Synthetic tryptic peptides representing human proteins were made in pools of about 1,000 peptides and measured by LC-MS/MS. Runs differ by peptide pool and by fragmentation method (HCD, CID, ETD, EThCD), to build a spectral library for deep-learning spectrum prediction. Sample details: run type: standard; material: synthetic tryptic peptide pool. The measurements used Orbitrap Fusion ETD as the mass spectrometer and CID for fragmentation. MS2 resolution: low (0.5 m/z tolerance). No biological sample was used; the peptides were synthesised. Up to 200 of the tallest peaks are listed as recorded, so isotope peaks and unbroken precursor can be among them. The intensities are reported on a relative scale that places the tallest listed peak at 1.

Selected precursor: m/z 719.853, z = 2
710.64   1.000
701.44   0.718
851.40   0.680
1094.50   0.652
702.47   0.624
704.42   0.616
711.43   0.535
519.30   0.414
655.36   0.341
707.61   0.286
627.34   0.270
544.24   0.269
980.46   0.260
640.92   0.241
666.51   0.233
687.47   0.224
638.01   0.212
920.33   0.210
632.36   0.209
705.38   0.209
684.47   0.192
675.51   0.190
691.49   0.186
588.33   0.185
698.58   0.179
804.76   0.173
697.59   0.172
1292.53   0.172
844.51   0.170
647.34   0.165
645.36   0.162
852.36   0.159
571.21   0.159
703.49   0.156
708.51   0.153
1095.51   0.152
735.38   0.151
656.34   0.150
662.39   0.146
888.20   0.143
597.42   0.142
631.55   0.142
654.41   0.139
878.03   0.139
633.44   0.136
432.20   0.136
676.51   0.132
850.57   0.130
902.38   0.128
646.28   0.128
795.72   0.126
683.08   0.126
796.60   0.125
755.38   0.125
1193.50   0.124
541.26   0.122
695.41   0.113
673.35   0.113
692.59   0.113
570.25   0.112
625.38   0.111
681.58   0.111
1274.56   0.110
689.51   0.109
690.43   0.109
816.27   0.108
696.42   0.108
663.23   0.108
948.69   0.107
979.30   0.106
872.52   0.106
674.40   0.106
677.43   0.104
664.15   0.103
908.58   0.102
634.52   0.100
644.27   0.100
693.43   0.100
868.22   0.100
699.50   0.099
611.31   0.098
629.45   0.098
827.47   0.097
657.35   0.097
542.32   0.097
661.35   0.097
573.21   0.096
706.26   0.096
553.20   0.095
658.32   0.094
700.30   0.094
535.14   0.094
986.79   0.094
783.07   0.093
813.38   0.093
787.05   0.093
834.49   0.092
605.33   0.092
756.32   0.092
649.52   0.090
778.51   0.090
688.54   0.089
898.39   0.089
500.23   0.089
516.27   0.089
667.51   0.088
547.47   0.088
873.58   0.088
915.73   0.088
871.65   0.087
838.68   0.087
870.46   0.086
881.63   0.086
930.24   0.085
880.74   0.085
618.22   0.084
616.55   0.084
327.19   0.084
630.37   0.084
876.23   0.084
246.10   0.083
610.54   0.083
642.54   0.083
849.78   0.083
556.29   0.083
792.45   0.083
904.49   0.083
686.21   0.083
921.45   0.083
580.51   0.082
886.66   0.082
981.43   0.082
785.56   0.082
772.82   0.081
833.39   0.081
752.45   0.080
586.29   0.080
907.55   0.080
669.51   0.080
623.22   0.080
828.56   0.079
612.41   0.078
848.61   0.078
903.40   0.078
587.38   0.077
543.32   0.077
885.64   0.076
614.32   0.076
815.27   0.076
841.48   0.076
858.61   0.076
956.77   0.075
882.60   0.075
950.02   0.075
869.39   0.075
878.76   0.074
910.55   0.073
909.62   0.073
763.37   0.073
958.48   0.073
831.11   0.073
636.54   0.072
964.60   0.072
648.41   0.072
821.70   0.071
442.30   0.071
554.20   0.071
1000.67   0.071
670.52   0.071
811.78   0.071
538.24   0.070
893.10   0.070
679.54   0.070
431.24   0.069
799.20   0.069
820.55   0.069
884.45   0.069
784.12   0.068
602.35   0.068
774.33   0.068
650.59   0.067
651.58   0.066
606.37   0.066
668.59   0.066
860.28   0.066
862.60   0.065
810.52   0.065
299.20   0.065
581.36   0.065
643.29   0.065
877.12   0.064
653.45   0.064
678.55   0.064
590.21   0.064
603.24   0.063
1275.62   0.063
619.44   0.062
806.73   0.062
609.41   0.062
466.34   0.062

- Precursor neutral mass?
  1437.691 Da, found by subtracting 1.00728 from the m/z and multiplying the difference by 2.

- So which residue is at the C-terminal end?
  K, lysine.

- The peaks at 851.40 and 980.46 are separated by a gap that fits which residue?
  Between the peaks lies a gap of 129.06, matching glutamate (E), for which the residue mass is 129.04.

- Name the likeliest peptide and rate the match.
  ASSVNEFGQSWVK (confident)

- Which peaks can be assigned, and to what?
  y3+ 432.20 | y4+ 519.30 | y5+ 647.34 | y6+ 704.42 | y7+ 851.40 | y8+ 980.46 | y9+ 1094.50 | b7+ 735.38 | b9+ 920.33 | b12+ 1292.53 | b4-H2O+ 327.19 | b5-NH3+ 442.30 | b6-H2O+ 570.25 | b6-NH3+ 571.21 | b8-H2O+ 774.33 | b9-H2O+ 902.38 | b12-H2O+ 1274.56 | a5+ 431.24 | b3+ or y2+ 246.10 | b11+ or y10+ 1193.50 | p-H2O++ 710.64 | y5+ iso1 648.41 | y6+ iso1 705.38 | y7+ iso1 852.36 | b9+ iso1 921.45 | y8+ iso1 981.43 | y9+ iso1 1095.51

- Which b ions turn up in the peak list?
  b7, b9 and b12.

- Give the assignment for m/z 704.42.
  Peak at m/z 704.42, assigned y6+: the last 6 residues (GQSWVK), charge 1+.

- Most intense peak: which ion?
  m/z: 710.64 | Ion: p-H2O++ | Description: the whole peptide after loss of water